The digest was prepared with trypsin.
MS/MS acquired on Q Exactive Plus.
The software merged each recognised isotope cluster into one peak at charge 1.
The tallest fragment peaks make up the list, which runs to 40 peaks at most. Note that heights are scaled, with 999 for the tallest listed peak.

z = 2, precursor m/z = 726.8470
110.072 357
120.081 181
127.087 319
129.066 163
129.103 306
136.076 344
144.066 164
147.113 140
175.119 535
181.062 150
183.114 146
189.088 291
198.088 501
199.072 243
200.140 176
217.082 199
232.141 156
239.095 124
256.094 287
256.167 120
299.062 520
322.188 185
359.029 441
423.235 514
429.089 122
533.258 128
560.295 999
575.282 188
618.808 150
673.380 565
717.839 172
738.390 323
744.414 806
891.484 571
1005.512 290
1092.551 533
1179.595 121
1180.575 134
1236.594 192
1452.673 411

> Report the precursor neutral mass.
In daltons, 1451.679, from (m/z − 1.00728) × 2.

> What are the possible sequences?
DTGSSNFALHTFR
Reliability: very high

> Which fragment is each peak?
560.295 = y4 | 744.414 = y6 | 891.484 = y7 | 673.380 = y5 | 175.119 = y1 | 1092.551 = y9 | 423.235 = y3 | 110.072 = H immonium | 189.088 = a2 | 256.094 = b3-H2O | 199.072 = b2-H2O | 217.082 = b2 | 322.188 = y2 | 120.081 = F immonium | 717.839 = p-H2O++ | 618.808 = y11++ | 1179.595 = y10